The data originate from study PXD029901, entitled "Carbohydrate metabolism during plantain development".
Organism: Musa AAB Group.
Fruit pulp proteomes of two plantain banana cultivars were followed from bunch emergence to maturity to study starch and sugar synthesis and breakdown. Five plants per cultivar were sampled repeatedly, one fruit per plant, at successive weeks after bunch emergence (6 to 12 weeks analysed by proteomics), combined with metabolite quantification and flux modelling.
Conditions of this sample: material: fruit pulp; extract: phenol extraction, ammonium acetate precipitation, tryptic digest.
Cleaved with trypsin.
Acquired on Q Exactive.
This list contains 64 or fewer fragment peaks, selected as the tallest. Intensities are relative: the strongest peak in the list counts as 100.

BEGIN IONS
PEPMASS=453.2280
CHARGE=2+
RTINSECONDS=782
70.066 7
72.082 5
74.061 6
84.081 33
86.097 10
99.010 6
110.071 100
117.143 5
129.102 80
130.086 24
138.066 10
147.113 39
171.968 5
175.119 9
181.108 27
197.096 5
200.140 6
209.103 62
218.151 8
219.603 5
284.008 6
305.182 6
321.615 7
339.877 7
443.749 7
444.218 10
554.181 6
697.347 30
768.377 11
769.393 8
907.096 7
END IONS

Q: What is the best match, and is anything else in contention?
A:
* HATSGFSAK | 99%

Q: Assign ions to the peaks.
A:
mz,ion
74.061,imm T
84.081,imm K-NH3
110.071,imm H
129.102,y1-H2O+
130.086,y1-NH3+
147.113,y1+
181.108,a2+
200.140,y2-H2O+
209.103,b2+
218.151,y2+
305.182,y3+
444.218,p-H2O++
697.347,y7+
768.377,y8+